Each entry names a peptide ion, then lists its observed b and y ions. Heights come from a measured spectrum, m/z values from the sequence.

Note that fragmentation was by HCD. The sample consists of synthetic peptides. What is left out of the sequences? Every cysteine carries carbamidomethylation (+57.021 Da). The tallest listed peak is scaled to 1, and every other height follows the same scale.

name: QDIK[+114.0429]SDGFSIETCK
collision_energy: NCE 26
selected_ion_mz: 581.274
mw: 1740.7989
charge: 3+
ms2:
  147.113: 0.08  # y1
  244.093: 0.07  # b2
  307.143: 0.07  # y2
  325.663: 0.08  # y5++
  357.177: 0.04  # b3
  369.179: 0.08  # y6++
  401.190: 0.01  # b6++
  408.191: 0.23  # y3
  442.713: 0.05  # y7++
  471.223: 0.07  # y8++
  503.235: 0.03  # b8++
  528.737: 0.06  # y9++
  537.234: 0.76  # y4
  546.751: 0.03  # b9++
  599.315: 0.01  # b4
  603.293: 0.02  # b10++
  650.318: 0.48  # y5
  667.815: 0.01  # b11++
  686.347: 0.02  # b5
  693.322: 0.11  # y11++
  737.350: 1.00  # y6
  749.864: 0.09  # y12++
  801.374: 0.01  # b6
  807.377: 0.03  # y13++
  858.395: 0.03  # b7
  884.418: 0.08  # y7
  941.440: 0.10  # y8
  1005.464: 0.04  # b8
  1056.467: 0.05  # y9
  1092.496: 0.03  # b9
  1143.499: 0.06  # y10

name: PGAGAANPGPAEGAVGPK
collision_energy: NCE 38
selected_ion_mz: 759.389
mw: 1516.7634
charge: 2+
ms2:
  147.113: 0.04  # y1
  155.081: 0.29  # b2
  226.119: 0.26  # b3
  244.166: 0.15  # y2
  283.140: 0.28  # b4
  301.187: 0.33  # y3
  354.177: 0.36  # b5
  400.255: 0.18  # y4
  413.227: 0.04  # y9++
  425.214: 0.49  # b6
  471.293: 0.07  # y5
  490.264: 0.08  # y11++
  528.314: 0.27  # y6
  539.257: 0.23  # b7
  636.310: 0.02  # b8
  657.357: 0.10  # y7
  693.331: 0.03  # b9
  728.394: 0.04  # y8
  825.446: 0.25  # y9
  882.468: 0.23  # y10
  979.521: 1.00  # y11
  1093.564: 0.09  # y12
  1118.522: 0.02  # b14
  1164.601: 0.07  # y13
  1235.638: 0.01  # y14
  1292.659: 0.02  # y15

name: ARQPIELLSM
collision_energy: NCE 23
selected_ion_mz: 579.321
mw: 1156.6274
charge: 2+
ms2:
  150.058: 0.17  # y1
  228.146: 0.02  # b2
  237.090: 0.92  # y2
  348.195: 0.02  # b6++
  350.174: 0.12  # y3
  356.204: 0.03  # b3
  404.737: 0.34  # b7++
  461.279: 0.44  # b8++
  463.258: 0.04  # y4
  504.795: 0.52  # b9++
  566.341: 0.10  # b5
  592.301: 0.05  # y5
  695.383: 0.17  # b6
  802.438: 0.02  # y7
  808.468: 0.49  # b7
  921.552: 1.00  # b8
  930.496: 0.01  # y8
  1008.584: 0.18  # b9

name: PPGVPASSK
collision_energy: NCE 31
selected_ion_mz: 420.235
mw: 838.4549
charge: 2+
ms2:
  147.113: 0.10  # y1
  195.113: 0.03  # b2
  234.145: 0.10  # y2
  245.137: 0.01  # y5++
  252.134: 0.03  # b3
  321.177: 0.09  # y3
  351.203: 0.20  # b4
  371.708: 0.89  # y8++
  392.214: 0.03  # y4
  489.267: 1.00  # y5
  519.293: 0.05  # b6
  588.335: 0.10  # y6
  606.325: 0.05  # b7
  645.357: 0.31  # y7
  693.357: 0.03  # b8
  742.409: 0.78  # y8

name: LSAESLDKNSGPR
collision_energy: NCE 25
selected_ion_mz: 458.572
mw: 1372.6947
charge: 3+
ms2:
  201.123: 0.09  # b2
  329.193: 0.01  # y3
  387.199: 0.01  # y7++
  416.225: 0.02  # y4
  443.741: 0.02  # y8++
  487.257: 0.13  # y9++
  530.268: 0.03  # y5
  551.778: 0.10  # y10++
  587.297: 0.61  # y11++
  630.813: 1.00  # y12++
  658.363: 0.03  # y6
  773.390: 0.04  # y7
  973.506: 0.02  # y9